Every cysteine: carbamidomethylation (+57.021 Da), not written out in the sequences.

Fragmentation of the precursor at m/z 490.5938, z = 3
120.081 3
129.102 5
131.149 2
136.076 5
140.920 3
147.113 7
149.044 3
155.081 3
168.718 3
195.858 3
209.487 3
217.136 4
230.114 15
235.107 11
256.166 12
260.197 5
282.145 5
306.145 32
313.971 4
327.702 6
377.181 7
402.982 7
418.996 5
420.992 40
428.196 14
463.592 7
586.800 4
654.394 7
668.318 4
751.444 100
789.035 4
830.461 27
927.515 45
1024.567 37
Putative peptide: QAVM(ox)PPPSKEEIK - strong
Monoisotopic mass: 1468.7596 Da; Intensity explained: 33%; Source protein: MICOS complex subunit (LOC113492951, A0A7E5VE27); Taxon: Trichoplusia ni; Observed mass: 1468.760 Da; Residues the ladder does not order: Q1-M4, P7-E11
Marked peaks: 129.10 y1-H2O; 147.11 y1; 260.20 y2; 282.15 b3-NH3; 428.20 b4-H2O; 830.46 y7; 927.52 y8; 1024.57 y9

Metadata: Species in the dataset: Spodoptera frugiperda and Trichoplusia ni. Conditions of this sample: strain: High Five; material: cells; extract: tryptic peptides, high pH reversed-phase prefractionated; method: MaxQuant Andromeda peak list, HCD FTMS. Enzymatic digestion was performed using trypsin. Charge deconvolution was applied to those fragments whose charge was readable.